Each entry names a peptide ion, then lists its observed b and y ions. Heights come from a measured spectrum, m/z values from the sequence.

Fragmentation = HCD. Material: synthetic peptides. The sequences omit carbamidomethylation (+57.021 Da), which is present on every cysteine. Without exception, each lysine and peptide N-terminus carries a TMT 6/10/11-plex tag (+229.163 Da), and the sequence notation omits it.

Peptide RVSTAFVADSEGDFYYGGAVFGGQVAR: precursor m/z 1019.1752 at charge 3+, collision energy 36
(175.119 170) <y1>;
(246.156 40) <y2>;
(337.213 20) <b4++>;
(345.224 20) <y3>;
(372.732 40) <b5++>;
(386.271 40) <b1>;
(446.266 140) <b6++>;
(495.800 170) <b7++>;
(530.305 30) <y5>;
(531.319 90) <b8++>;
(587.326 200) <y6>;
(588.832 490) <b9++>;
(632.348 80) <b10++>;
(673.419 20) <b4>;
(696.870 100) <b11++>;
(725.380 70) <b12++>;
(734.394 350) <y7>;
(744.457 80) <b5>;
(782.894 999) <b13++>;
(833.463 160) <y8>;
(856.428 210) <b14++>;
(891.525 130) <b6>;
(904.500 90) <y9>;
(937.960 100) <b15++>;
(961.521 190) <y10>;
(990.593 80) <b7>;
(1018.543 689) <y11>;
(1048.002 30) <b17++>;
(1061.630 80) <b8>;
(1076.513 40) <b18++>;
(1112.031 20) <b19++>;
(1176.657 180) <b9>;
(1181.606 480) <y12>;
(1263.689 40) <b10>;
(1344.670 190) <y13>;
(1392.732 60) <b11>;
(1449.754 30) <b12>;
(1491.738 70) <y14>;
(1564.781 140) <b13>;
(1663.786 40) <y16>

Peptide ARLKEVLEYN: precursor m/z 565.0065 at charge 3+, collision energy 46
(133.061 830) <y1>;
(229.158 141) <b2++>;
(296.124 141) <y2>;
(301.207 84) <b1>;
(457.308 492) <b2>;
(464.329 56) <b4++>;
(528.850 999) <b5++>;
(570.393 506) <b3>;
(578.384 535) <b6++>;
(634.926 295) <b7++>;
(699.448 211) <b8++>

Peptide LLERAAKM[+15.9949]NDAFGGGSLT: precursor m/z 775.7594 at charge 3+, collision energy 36
(120.066 999) <y1>;
(233.150 999) <y2>;
(343.254 777) <b1>;
(371.245 333) <b4++>;
(406.763 55) <b5++>;
(442.282 111) <b6++>;
(456.338 389) <b2>;
(491.246 166) <y6>;
(585.381 611) <b3>;
(620.911 333) <b7++>;
(741.482 278) <b4>;
(751.450 55) <b9++>;
(808.963 777) <b10++>;
(844.482 166) <b11++>;
(883.556 111) <b6>;
(918.016 166) <b12++>;
(946.527 166) <b13++>;
(975.038 166) <b14++>;
(1003.548 389) <b15++>;
(1047.064 389) <b16++>

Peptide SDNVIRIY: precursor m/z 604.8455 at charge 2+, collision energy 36
(182.081 80) <y1>;
(295.165 80) <y2>;
(317.202 50) <b1>;
(432.229 410) <b2>;
(451.266 60) <y3>;
(457.766 879) <b6++>;
(514.309 150) <b7++>;
(546.272 430) <b3>;
(564.350 70) <y4>;
(645.341 999) <b4>;
(663.419 60) <y5>;
(758.425 320) <b5>;
(777.462 679) <y6>;
(892.489 120) <y7>

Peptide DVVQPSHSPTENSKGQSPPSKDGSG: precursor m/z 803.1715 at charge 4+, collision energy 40
(345.197 390) <b1>;
(438.735 50) <y7++>;
(444.266 669) <b2>;
(487.261 110) <y8++>;
(496.772 60) <b7++>;
(540.288 100) <b8++>;
(543.334 869) <b3>;
(588.814 20) <b9++>;
(671.393 999) <b4>;
(692.378 60) <y5>;
(768.445 50) <b5>;
(779.410 60) <y6>;
(801.946 30) <y12++>;
(845.462 40) <y13++>;
(855.477 330) <b6>;
(876.462 200) <y7>;
(902.484 40) <y14++>;
(967.005 30) <y15++>;
(973.515 430) <y8>;
(992.536 20) <b7>;
(1017.529 40) <y16++>;
(1060.547 110) <y9>;
(1066.055 150) <y17++>;
(1109.571 60) <y18++>;
(1245.627 80) <y11>

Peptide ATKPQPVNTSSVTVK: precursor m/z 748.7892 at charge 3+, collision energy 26
(301.207 40) <b1>;
(376.276 340) <y1>;
(380.260 300) <b3++>;
(402.255 40) <b2>;
(475.344 210) <y2>;
(492.816 769) <b5++>;
(541.342 90) <b6++>;
(576.392 609) <y3>;
(590.876 999) <b7++>;
(630.872 210) <y10++>;
(647.898 519) <b8++>;
(675.460 240) <y4>;
(698.422 500) <b9++>;
(741.938 539) <b10++>;
(759.513 150) <b3>;
(762.492 370) <y5>;
(785.454 410) <b11++>;
(834.988 529) <b12++>;
(849.524 370) <y6>;
(885.512 330) <b13++>;
(922.056 60) <y13++>;
(935.046 110) <b14++>;
(950.572 220) <y7>;
(972.580 120) <y14++>;
(984.624 170) <b5>;
(1064.615 440) <y8>;
(1163.683 50) <y9>;
(1180.745 30) <b7>;
(1260.736 210) <y10>;
(1485.847 80) <y12>

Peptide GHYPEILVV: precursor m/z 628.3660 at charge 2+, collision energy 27
(217.155 50) <y2>;
(330.239 10) <y3>;
(407.208 210) <b5++>;
(424.251 20) <b2>;
(463.750 819) <b6++>;
(520.292 999) <b7++>;
(569.827 240) <b8++>;
(587.314 80) <b3>;
(813.409 30) <b5>;
(926.493 50) <b6>;
(1039.577 50) <b7>

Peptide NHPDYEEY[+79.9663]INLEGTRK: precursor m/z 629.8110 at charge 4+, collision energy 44
(241.140 110) <b2++>;
(289.666 20) <b3++>;
(317.216 20) <y3++>;
(344.213 999) <b1>;
(345.727 280) <y4++>;
(347.180 849) <b4++>;
(376.276 340) <y1>;
(410.248 70) <y5++>;
(428.711 70) <b5++>;
(466.790 90) <y6++>;
(481.272 859) <b2>;
(493.232 90) <b6++>;
(523.811 160) <y7++>;
(557.754 70) <b7++>;
(578.325 10) <b3>;
(580.353 140) <y8++>;
(679.269 30) <b8++>;
(690.446 50) <y4>;
(693.352 100) <b4>;
(701.868 50) <y9++>;
(766.390 30) <y10++>;
(819.489 30) <y5>;
(856.415 10) <b5>;
(912.443 20) <y12++>;
(932.573 10) <y6>;
(985.458 10) <b6>;
(1159.700 10) <y8>

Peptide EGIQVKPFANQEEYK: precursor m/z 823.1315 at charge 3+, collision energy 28
(359.213 170) <b1>;
(376.276 170) <y1>;
(416.234 60) <b2>;
(529.318 140) <b3>;
(539.339 190) <y2>;
(557.355 999) <b6++>;
(605.882 20) <b7++>;
(657.377 110) <b4>;
(668.382 170) <y3>;
(677.846 90) <y9++>;
(679.416 190) <b8++>;
(714.934 280) <b9++>;
(756.445 120) <b5>;
(771.956 210) <b10++>;
(797.424 130) <y4>;
(835.985 160) <b11++>;
(856.475 180) <y10++>;
(900.506 150) <b12++>;
(906.009 60) <y11++>;
(925.483 60) <y5>;
(965.028 140) <b13++>;
(970.038 100) <y12++>;
(1026.580 10) <y13++>;
(1039.526 90) <y6>;
(1046.559 60) <b14++>;
(1055.091 110) <y14++>;
(1110.563 50) <y7>;
(1113.703 50) <b6>;
(1354.684 150) <y9>

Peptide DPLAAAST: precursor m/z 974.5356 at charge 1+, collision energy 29
(345.197 999) <b1>;
(420.209 10) <y5>;
(442.250 100) <b2>;
(555.334 430) <b3>;
(626.371 739) <b4>;
(630.346 210) <y7>;
(697.408 739) <b5>;
(768.445 579) <b6>;
(855.477 290) <b7>

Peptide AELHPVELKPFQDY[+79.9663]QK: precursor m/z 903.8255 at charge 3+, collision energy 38
(301.207 240) <b1>;
(340.700 100) <b4++>;
(376.276 609) <y1>;
(430.250 869) <b2>;
(503.282 130) <b7++>;
(504.334 90) <y2>;
(543.334 779) <b3>;
(617.789 50) <y7++>;
(680.393 999) <b4>;
(738.453 549) <b9++>;
(747.364 230) <y3>;
(852.960 60) <y9++>;
(860.514 50) <b11++>;
(862.391 100) <y4>;
(876.514 80) <b6>;
(982.056 160) <b13++>;
(1005.557 140) <b7>;
(1015.542 290) <y12++>;
(1118.641 90) <b8>;
(1234.571 470) <y7>

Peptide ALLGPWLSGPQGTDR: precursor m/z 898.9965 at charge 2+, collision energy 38
(175.119 440) <y1>;
(290.146 40) <y2>;
(301.207 949) <b1>;
(391.194 20) <y3>;
(414.291 999) <b2>;
(448.215 80) <y4>;
(527.375 509) <b3>;
(576.274 10) <y5>;
(584.397 350) <b4>;
(607.302 10) <y11++>;
(673.326 70) <y6>;
(681.450 20) <b5>;
(730.348 100) <y7>;
(817.380 150) <y8>;
(867.529 120) <b6>;
(930.464 70) <y9>;
(980.613 70) <b7>;
(1067.645 40) <b8>;
(1116.543 20) <y10>;
(1124.667 40) <b9>;
(1213.596 130) <y11>;
(1270.617 260) <y12>;
(1383.702 120) <y13>;
(1496.786 70) <y14>;
(1622.874 20) <b14>

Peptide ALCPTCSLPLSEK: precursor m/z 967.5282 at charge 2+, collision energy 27
(301.207 340) <b1>;
(376.276 380) <y1>;
(414.291 549) <b2>;
(505.318 110) <y2>;
(574.322 999) <b3>;
(592.350 220) <y3>;
(680.871 90) <y10++>;
(705.434 40) <y4>;
(760.886 110) <y11++>;
(772.422 100) <b5>;
(802.487 909) <y5>;
(817.428 40) <y12++>;
(915.571 120) <y6>;
(932.453 130) <b6>;
(1002.603 120) <y7>;
(1019.485 160) <b7>;
(1132.569 360) <b8>;
(1162.634 70) <y8>;
(1263.682 40) <y9>;
(1342.706 90) <b10>;
(1360.734 470) <y10>;
(1520.765 150) <y11>;
(1558.781 70) <b12>;
(1633.849 50) <y12>

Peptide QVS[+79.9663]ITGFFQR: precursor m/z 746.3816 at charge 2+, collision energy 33
(175.119 529) <y1>;
(303.178 120) <y2>;
(358.229 949) <b1>;
(450.246 180) <y3>;
(457.297 500) <b2>;
(597.314 100) <y4>;
(654.336 360) <y5>;
(737.380 999) <b4>;
(755.383 390) <y6>;
(838.427 40) <b5>;
(868.468 400) <y7>;
(895.449 50) <b6>;
(1035.466 60) <y8>;
(1042.517 90) <b7>;
(1189.586 40) <b8>;
(1317.644 50) <b9>